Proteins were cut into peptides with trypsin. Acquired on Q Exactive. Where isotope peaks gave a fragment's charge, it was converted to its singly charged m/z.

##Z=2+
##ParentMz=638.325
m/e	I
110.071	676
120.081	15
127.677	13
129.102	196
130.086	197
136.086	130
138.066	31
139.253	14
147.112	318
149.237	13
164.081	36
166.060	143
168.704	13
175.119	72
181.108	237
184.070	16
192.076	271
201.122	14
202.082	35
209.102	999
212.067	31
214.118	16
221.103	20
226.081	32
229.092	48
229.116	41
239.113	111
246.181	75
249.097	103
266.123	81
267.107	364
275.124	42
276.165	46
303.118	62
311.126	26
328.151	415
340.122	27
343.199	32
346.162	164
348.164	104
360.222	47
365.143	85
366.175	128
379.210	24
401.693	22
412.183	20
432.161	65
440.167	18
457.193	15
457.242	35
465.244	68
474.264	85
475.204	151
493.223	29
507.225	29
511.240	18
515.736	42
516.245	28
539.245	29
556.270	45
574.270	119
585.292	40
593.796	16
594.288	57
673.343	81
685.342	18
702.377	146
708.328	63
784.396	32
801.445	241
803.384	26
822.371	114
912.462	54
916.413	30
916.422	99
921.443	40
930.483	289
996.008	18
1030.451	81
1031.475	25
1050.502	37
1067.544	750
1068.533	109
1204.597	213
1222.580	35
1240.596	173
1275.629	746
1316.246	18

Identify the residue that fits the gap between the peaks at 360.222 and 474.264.
It works out to 114.042, which fits asparagine (N) (residue mass 114.043).

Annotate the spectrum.
147.112 is y1 +K, 246.181 is y2 +V, 360.222 is y3 +N, 474.264 is y4 +N, 702.377 is y6 +VE, 801.445 is y7 +V, 930.483 is y8 +E, 1067.544 is y9 +H, 1204.597 is y10 +H, 209.102 is b2 +AH, 346.162 is b3 +H, 475.204 is b4 +E, 574.270 is b5 +V, 673.343 is b6 +V, 401.693 is b7++ +E, 916.422 is b8 +N, 1030.451 is b9 +N, 515.736 is b9++, 129.102 is y1-H2O, 130.086 is y1-NH3, 343.199 is y3-NH3, 457.242 is y4-NH3, 585.292 is y5-H2O, 685.342 is y6-NH3, 912.462 is y8-H2O, 1050.502 is y9-NH3, 593.796 is y10-H2O++, 594.288 is y10-NH3++, 328.151 is b3-H2O, 457.193 is b4-H2O, 507.225 is b9-NH3++, 181.108 is a2, 201.122 is int. EV-CO, 214.118 is int. NV, 229.092 is int. NN, 229.116 is int. EV, 239.113 is int. HE-CO, 249.097 is int. HE-H2O, 267.107 is int. HE, 275.124 is int. HH, 348.164 is int. HEV-H2O, 366.175 is int. HEV, 465.244 is int. HEVV, 110.071 is immonium H

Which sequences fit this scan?
* AHHEVVENNVK (99%)